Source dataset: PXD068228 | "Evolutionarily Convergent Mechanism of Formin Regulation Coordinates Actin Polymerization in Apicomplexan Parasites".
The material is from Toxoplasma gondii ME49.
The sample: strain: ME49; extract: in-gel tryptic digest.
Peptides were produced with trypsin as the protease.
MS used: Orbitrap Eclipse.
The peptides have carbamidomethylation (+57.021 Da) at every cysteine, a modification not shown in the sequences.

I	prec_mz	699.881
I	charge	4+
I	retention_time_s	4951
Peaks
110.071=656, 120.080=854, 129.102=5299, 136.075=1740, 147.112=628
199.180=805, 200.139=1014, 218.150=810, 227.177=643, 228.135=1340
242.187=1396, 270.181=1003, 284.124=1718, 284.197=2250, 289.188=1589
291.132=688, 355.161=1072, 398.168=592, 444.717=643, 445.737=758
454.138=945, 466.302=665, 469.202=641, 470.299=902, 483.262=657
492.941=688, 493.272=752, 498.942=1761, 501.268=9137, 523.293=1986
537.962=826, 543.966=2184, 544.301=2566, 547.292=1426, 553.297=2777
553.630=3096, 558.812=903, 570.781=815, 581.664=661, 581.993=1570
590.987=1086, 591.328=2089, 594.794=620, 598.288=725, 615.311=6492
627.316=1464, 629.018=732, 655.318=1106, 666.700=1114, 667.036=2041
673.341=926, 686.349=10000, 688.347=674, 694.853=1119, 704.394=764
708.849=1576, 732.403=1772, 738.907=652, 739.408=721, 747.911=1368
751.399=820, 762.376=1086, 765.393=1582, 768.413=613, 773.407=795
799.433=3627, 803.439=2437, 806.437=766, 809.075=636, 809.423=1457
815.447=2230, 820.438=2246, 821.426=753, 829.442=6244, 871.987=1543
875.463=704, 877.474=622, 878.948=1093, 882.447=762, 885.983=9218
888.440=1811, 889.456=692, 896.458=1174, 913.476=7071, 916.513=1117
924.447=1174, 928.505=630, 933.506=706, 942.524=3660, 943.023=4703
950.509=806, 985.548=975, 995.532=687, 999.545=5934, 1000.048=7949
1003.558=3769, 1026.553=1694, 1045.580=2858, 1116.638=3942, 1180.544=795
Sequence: LKLDGPEHILPHGSYLINLANPDAAK (prob. 99%)
Elemental formula: C127H202N34O37
Calculated mass: 2795.4970 Da
Explained intensity: 68%
Cleavages seen: 17 of 25
From protein: Endonuclease IV APN (TGME49_288680, S8EZS4)
Location: 438-463
Matched peaks: [(686.349, "y7"), (885.983, "b16(2+)"), (501.268, "y5"), (1000.048, "b18(2+) iso1"), (913.476, "y9"), (615.311, "y6"), (829.442, "b15(2+)"), (999.545, "b18(2+)"), (129.102, "y1-H2O"), (943.023, "b17(2+) iso1"), (1116.638, "b10"), (1003.558, "b9"), (942.524, "b17(2+)"), (799.433, "y8"), (553.630, "b15(3+) iso1"), (553.297, "b15(3+)"), (820.438, "b15-H2O(2+)"), (667.036, "b18(3+) iso1"), (498.942, "b14(3+)"), (136.075, "immonium Y"), (284.124, "int GPE"), (1026.553, "y10"), (289.188, "y3"), (242.187, "b2"), (747.911, "b14(2+)"), (228.135, "int IN"), (896.458, "y9-NH3"), (666.700, "b18(3+)"), (655.318, "int PHGSYL"), (590.987, "b16(3+)"), (355.161, "int PDAA"), (200.139, "y2-H2O"), (985.548, "b9-H2O"), (470.299, "b4"), (218.150, "y2"), (199.180, "int IL-CO"), (704.394, "b13(2+)"), (445.737, "b8(2+)"), (493.272, "b9-H2O(2+)"), (598.288, "y6-NH3"), (739.408, "b14-H2O(2+) iso1"), (483.262, "y5-H2O"), (110.071, "immonium H"), (738.907, "b14-H2O(2+)"), (227.177, "int IL"), (147.112, "y1"), (877.474, "b16-NH3(2+)"), (398.168, "int ANPD")]